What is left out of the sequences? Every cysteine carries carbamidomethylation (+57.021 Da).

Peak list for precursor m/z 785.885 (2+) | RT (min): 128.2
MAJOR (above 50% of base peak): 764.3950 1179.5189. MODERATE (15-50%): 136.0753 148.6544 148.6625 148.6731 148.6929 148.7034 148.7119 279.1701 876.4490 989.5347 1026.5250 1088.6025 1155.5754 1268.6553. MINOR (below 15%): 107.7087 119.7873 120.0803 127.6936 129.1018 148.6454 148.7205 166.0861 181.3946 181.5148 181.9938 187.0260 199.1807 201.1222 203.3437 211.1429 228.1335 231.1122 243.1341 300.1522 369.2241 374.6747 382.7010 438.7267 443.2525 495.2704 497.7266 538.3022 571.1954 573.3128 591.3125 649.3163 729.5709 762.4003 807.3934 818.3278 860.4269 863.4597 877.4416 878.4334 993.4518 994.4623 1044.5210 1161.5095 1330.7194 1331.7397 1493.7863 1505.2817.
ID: FTLTQSEADADILF (prob. 99%)
Modifications: none
Chemical formula: C71H107N15O25
Intensity explained: 34%
Protein: Tubulin--tyrosine ligase-like protein 12 (TTLL12, Q14166)
Protein's organism: Homo sapiens
Measured neutral mass: 1569.755 Da
Peptide ends: one end was not made by the enzyme
Order taken from the database: F1-Q5, S6-E7, A10-D11
Peaks accounted for:
166.0861  y1
279.1701  y2
764.3950  y7
591.3125  b5
807.3934  b7
878.4334  b8
993.4518  b9
1179.5189  b11
231.1122  b2-H2O
573.3128  b5-H2O
860.4269  b8-H2O
1161.5095  b11-H2O
120.0803  imm(F)
994.4623  b9 isotope

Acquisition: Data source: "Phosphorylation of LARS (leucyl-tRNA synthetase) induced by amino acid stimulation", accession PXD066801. Sample source (organism): Homo sapiens. Cleaved with trypsin. These spectra were measured on Orbitrap Eclipse.